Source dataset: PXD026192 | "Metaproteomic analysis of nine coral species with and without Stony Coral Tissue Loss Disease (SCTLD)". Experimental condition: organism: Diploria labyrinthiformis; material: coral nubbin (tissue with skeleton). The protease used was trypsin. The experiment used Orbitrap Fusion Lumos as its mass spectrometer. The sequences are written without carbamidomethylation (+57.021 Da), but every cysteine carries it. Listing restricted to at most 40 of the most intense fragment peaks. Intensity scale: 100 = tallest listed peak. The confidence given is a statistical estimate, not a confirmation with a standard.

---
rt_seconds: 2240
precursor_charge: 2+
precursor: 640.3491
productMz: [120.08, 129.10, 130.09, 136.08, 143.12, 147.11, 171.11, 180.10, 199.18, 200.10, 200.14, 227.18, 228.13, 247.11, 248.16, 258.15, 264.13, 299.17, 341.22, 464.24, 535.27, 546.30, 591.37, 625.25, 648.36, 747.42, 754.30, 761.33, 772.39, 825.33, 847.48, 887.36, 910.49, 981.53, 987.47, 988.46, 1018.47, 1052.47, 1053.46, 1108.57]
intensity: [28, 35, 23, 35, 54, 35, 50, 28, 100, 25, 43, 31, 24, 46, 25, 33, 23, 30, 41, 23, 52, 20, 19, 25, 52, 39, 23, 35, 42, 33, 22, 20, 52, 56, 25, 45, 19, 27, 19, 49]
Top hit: VAQAYVIATDTK
Confidence: 99%
Formula: C57H94N14O19
Bond coverage: 9 of 11
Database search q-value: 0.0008
Stretches of unproven order: V1-A2, T9-D10
Assigned peaks: 129.10 y1-H2O; 130.09 y1-NH3; 136.08 Imm-Y; 143.12 a2; 147.11 y1; 171.11 b2; 248.16 y2; 299.17 b3; 464.24 y4; 535.27 y5; 546.30 y10-H2O^2; 648.36 y6; 747.42 y7; 910.49 y8; 981.53 y9